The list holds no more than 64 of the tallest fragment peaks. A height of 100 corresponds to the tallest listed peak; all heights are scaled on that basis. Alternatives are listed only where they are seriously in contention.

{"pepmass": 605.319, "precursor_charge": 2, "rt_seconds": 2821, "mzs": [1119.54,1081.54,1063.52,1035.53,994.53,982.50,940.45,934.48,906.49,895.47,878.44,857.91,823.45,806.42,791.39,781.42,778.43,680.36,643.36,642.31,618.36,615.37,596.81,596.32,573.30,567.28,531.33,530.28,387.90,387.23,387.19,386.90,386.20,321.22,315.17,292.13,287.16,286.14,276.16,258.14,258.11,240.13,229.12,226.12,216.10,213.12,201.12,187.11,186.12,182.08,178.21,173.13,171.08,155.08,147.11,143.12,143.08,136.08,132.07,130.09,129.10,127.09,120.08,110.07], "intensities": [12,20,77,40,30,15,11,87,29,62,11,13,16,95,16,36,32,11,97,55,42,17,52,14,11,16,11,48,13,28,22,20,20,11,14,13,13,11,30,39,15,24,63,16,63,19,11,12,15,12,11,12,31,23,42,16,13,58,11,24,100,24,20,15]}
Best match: RLMEIYQEK
How sure: 99%
Mods: none
Monoisotopic mass: 1208.6223 Da
Measured neutral mass: 1208.623 Da
Residues whose order the peaks leave open: R1-E4
Interpreted peaks:
129.10 y1-H2O
130.09 y1-NH3
136.08 Imm-Y
147.11 y1
258.11 int(QE)
258.14 y2-H2O
276.16 y2
292.13 int(YQ)
386.20 y3-H2O
387.19 y3-NH3
530.28 b4
567.28 y4
596.32 p-H2O++
596.81 p-NH3++
615.37 a5
643.36 b5
680.36 y5
778.43 a6
791.39 y6-H2O
806.42 b6
906.49 a7
934.48 b7
1035.53 y8-H2O
1063.52 b8

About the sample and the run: Biological source: Homo sapiens. The sample: extract: HLA-I bound peptides (immunoprecipitation). There was no protease digestion in this experiment. Note that the data were acquired on Orbitrap Fusion Lumos with HCD fragmentation.